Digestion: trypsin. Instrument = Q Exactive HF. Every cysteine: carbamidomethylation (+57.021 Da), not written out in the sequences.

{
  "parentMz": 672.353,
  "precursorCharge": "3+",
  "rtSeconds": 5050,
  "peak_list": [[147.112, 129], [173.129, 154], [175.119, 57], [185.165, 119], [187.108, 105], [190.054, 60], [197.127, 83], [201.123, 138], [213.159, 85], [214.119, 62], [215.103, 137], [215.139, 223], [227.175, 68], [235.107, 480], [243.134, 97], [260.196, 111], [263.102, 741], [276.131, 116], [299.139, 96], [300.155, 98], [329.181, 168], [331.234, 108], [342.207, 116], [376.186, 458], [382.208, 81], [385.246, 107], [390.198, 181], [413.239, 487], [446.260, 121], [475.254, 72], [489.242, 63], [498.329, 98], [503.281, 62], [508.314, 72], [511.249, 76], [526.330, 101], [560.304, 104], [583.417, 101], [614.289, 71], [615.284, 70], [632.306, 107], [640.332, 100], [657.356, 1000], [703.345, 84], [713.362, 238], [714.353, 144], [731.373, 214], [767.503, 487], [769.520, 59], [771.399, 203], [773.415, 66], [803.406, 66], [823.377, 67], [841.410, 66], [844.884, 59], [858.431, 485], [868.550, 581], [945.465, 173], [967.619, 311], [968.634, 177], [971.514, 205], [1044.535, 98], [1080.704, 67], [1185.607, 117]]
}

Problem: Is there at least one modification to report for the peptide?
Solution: No modification to report.

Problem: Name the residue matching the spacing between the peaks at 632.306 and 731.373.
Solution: The residue mass of valine (V) is 99.068, which matches the gap of 99.067.

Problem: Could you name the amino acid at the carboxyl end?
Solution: Lysine (K).

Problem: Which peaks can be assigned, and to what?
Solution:
m/z 147.112: y1
m/z 215.139: a2
m/z 243.134: b2
m/z 329.181: y6^2
m/z 382.208: internal NPGI
m/z 390.198: b3
m/z 413.239: internal VVDV
m/z 489.242: internal FQNV
m/z 503.281: y4
m/z 511.249: internal PGINE
m/z 560.304: y5
m/z 614.289: b5-18
m/z 632.306: b5
m/z 640.332: y6-17
m/z 657.356: y6
m/z 713.362: b6-18
m/z 731.373: b6
m/z 771.399: y7
m/z 841.410: y8-17
m/z 858.431: y8
m/z 945.465: b8
m/z 971.514: y9
m/z 1044.535: b9
m/z 1185.607: y11

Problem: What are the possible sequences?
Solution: EIFQNVVDVLSNPGINEK, probability 99%